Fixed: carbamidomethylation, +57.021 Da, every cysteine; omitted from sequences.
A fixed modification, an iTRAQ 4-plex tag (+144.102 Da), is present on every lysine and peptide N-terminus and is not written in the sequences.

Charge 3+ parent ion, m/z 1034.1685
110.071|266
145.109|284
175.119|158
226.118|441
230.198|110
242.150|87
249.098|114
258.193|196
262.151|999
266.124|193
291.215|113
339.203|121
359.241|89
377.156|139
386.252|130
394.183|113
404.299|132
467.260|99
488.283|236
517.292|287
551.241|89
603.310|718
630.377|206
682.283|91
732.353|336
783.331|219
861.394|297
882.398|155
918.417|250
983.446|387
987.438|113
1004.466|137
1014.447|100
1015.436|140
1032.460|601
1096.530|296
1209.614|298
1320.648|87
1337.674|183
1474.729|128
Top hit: LTEDEEGNPQLQQHQLITVTMSSDSR, probability 0.99
Monoisotopic mass: 3099.4901 Da
Mass error: -2.1 ppm
Backbone bonds with an ion: 19 of 25
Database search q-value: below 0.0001
Organism: Mus musculus
Measured neutral mass: 3099.484 Da
Annotation:
110.071|266 <immonium H>
145.109|284 <whole tag>
175.119|158 <y1>
226.118|441 <int(PQ)>
230.198|110 <a1>
242.150|87 <int(QL)>
249.098|114 <?>
258.193|196 <b1>
262.151|999 <y2>
266.124|193 <int(QH)>
291.215|113 <?>
339.203|121 <int(PQL)>
359.241|89 <b2>
377.156|139 <?>
386.252|130 <?>
394.183|113 <int(QQH)>
404.299|132 <?>
467.260|99 <int(PQLQ)>
488.283|236 <b3>
517.292|287 <?>
551.241|89 <y5>
603.310|718 <b4>
630.377|206 <?>
682.283|91 <y6>
732.353|336 <b5>
783.331|219 <y7>
861.394|297 <b6>
882.398|155 <y8>
918.417|250 <b7>
983.446|387 <y9>
987.438|113 <?>
1004.466|137 <a8>
1014.447|100 <b8-H2O>
1015.436|140 <b8-NH3>
1032.460|601 <b8>
1096.530|296 <y10>
1209.614|298 <y11>
1320.648|87 <y12-NH3>
1337.674|183 <y12>
1474.729|128 <y13>

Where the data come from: The origin of the sample is Mus musculus. Sample details: material: sperm; itraq mix: Cmtm4 knockout and wild type. Proteins were cut into peptides with trypsin. Acquisition instrument: Q Exactive.